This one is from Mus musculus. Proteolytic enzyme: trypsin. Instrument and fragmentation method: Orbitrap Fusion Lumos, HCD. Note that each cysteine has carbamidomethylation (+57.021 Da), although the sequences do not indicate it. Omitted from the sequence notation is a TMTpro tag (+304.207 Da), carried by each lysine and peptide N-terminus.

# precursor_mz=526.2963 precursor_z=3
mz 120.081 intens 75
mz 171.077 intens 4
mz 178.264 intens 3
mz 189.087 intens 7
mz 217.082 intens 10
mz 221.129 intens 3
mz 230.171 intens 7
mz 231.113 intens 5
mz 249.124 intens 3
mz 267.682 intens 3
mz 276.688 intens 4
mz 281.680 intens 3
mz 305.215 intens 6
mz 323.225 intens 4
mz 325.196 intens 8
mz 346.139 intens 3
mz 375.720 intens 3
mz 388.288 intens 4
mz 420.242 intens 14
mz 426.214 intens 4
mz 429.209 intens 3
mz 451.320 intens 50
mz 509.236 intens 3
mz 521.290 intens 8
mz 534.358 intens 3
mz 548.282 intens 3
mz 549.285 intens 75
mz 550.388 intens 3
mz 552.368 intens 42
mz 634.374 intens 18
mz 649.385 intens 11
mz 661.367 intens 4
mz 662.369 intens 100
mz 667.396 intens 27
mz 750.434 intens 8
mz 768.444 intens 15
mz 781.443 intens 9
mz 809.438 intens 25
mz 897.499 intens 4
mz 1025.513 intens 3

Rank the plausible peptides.
DELFTDTK
Assignment confidence: secure, 99%

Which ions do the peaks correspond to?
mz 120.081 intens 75 imm. F
mz 171.077 intens 4 ?
mz 178.264 intens 3 ?
mz 189.087 intens 7 int. TD-28
mz 217.082 intens 10 int. TD
mz 221.129 intens 3 int. FT-28
mz 230.171 intens 7 ?
mz 231.113 intens 5 int. FT-18
mz 249.124 intens 3 int. FT
mz 267.682 intens 3 y2-18^2+
mz 276.688 intens 4 y2^2+
mz 281.680 intens 3 ?
mz 305.215 intens 6 tag ion
mz 323.225 intens 4 ?
mz 325.196 intens 8 y3-18^2+
mz 346.139 intens 3 ?
mz 375.720 intens 3 y4-18^2+
mz 388.288 intens 4 ?
mz 420.242 intens 14 b1
mz 426.214 intens 4 ?
mz 429.209 intens 3 ?
mz 451.320 intens 50 y1
mz 509.236 intens 3 ?
mz 521.290 intens 8 a2
mz 534.358 intens 3 y2-18
mz 548.282 intens 3 ?
mz 549.285 intens 75 b2
mz 550.388 intens 3 ?
mz 552.368 intens 42 y2
mz 634.374 intens 18 a3
mz 649.385 intens 11 y3-18
mz 661.367 intens 4 ?
mz 662.369 intens 100 b3
mz 667.396 intens 27 y3
mz 750.434 intens 8 y4-18
mz 768.444 intens 15 y4
mz 781.443 intens 9 a4
mz 809.438 intens 25 b4
mz 897.499 intens 4 y5-18
mz 1025.513 intens 3 b6